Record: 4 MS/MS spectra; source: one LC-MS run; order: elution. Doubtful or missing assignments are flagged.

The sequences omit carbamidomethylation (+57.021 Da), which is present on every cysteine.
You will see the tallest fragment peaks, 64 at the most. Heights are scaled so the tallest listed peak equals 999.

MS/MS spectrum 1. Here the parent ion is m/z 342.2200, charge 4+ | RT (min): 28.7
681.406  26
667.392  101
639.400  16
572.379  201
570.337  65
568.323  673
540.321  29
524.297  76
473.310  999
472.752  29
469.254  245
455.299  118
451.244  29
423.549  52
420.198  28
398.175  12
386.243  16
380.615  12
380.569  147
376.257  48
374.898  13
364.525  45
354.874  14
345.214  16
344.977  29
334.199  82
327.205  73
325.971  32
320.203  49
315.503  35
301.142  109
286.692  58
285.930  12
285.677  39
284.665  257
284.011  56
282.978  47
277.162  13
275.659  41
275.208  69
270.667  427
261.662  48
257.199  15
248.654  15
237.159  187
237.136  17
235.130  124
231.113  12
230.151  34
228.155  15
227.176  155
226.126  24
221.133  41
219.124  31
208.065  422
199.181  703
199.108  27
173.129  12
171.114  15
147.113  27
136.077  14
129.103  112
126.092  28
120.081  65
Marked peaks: y1 147.11, y2 275.21, y3 376.26, y3^3 126.09, y4 473.31, y4^2 237.16, y5 572.38, y5^2 286.69, y10^3 380.57, y10^4 285.68, b2 227.18, y1-18 129.10, y2-18 257.20, y4-18 455.30, y4-18^2 228.16, a2 199.18, int. PT-28 171.11, int. PT 199.11, int. TK 230.15, int. PTK 327.21, int. PRNT 469.25, int. PRNTV 568.32, int. PRNTVV 667.39, y10^4 M+1 285.93
Putative peptide: LIPRNTVVPTKK [0.99]
Modified residues: none | Formula: C62H112N18O16 | Share of listed intensity explained: 62%

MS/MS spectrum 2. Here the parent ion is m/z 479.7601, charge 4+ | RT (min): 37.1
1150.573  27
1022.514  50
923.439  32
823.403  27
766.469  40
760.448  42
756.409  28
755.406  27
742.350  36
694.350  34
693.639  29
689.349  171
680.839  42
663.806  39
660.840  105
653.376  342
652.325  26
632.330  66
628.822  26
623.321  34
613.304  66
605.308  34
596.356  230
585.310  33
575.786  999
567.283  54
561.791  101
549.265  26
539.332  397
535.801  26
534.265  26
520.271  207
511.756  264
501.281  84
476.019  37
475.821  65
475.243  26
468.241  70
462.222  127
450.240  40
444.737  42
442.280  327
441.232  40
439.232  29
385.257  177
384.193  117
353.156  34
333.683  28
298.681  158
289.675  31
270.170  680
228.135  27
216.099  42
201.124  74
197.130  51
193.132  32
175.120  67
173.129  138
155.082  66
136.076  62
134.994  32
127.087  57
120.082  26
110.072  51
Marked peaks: y1 175.12, y3 385.26, y3^2 193.13, y4 442.28, y5 539.33, y5^2 270.17, y6 596.36, y6^2 298.68, y7 653.38, b2 216.10, b3 353.16, b8 923.44, b8^2 462.22, b9 1022.51, b9^2 511.76, b10 1150.57, b10^2 575.79, b10^3 384.19, b11^2 632.33, b12^2 660.84, b13^2 689.35, b11-18^2 623.32, b12-17^2 652.33, b13-17^2 680.84, int. GP-28 127.09, int. GP 155.08, int. VQ 228.14, immonium H 110.07
Putative peptide: SQHEGRVEVQIGGPGPLR [0.99]
Modified residues: none | Formula: C81H134N28O26 | Share of listed intensity explained: 73%

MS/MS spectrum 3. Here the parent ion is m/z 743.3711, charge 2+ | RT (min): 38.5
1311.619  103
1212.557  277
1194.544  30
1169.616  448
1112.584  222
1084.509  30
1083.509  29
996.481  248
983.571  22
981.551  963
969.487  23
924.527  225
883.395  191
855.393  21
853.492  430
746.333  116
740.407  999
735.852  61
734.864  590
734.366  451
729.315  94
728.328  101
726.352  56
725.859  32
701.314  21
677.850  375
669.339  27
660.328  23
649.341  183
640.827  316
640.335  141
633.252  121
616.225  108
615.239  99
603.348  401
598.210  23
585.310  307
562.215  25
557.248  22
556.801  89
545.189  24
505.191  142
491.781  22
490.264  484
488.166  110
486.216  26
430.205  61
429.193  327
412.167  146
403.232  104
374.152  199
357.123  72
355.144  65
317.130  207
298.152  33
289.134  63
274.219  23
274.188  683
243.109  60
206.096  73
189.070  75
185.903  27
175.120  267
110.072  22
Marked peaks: y1 175.12, y2 274.19, y3 403.23, y4 490.26, y5 603.35, y6 740.41, y7 853.49, y8 924.53, y9 981.55, y10 1112.58, y10^2 556.80, y11 1169.62, y11^2 585.31, y12^2 649.34, y13^2 677.85, b2 189.07, b3 317.13, b4 374.15, b5 505.19, b6 562.22, b7 633.25, b8 746.33, b9 883.40, b10 996.48, b11 1083.51, b12 1212.56, b13 1311.62, y12-18^2 640.34, y12-17^2 640.83, y13-17^2 669.34, b4-17 357.12, b5-17 488.17, b6-17 545.19, b7-18 615.24, b7-17 616.23, b8-18 728.33, b8-17 729.32, b12-18 1194.54, a3 289.13, parent-18^2 734.37, parent-17^2 734.86, int. GQG 243.11, immonium H 110.07, b11 M+1 1084.51
Putative peptide: MGQGMGAIHLSEVR [0.99]
Modified residues: none | Formula: C61H104N20O19S2 | Share of listed intensity explained: 90%

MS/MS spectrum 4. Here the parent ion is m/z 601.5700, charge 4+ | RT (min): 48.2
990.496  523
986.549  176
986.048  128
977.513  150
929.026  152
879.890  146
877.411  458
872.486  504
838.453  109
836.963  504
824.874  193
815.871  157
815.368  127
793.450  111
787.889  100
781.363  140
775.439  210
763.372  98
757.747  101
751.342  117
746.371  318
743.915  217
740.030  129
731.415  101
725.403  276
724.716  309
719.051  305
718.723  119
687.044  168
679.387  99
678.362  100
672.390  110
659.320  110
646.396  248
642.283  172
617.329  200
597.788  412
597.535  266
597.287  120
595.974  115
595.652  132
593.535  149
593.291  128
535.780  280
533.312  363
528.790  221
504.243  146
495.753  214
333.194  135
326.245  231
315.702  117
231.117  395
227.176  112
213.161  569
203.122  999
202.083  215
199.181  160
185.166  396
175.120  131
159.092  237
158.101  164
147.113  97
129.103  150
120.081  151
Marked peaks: y1 147.11, y5^2 315.70, y11^2 679.39, y12^2 743.92, y13^2 793.45, y14^2 836.96, y15^2 872.49, y16^2 929.03, y17^2 986.05, y19^3 724.72, y20^3 757.75, b2 231.12, b6 659.32, y1-18 129.10, a2 203.12, y17^2 M+1 986.55
Putative peptide: MVNSNLASVEELKEIDVEVRK via the M+1 peak [0.65]; or MVN[+0.9840]SNLASVEELKEIDVEVRK [0.20]; or MVNSN[+0.9840]LASVEELKEIDVEVRK [0.05]

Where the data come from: The sample material stems from Homo sapiens. Enzyme used for proteolysis: trypsin. The fragments were produced by HCD.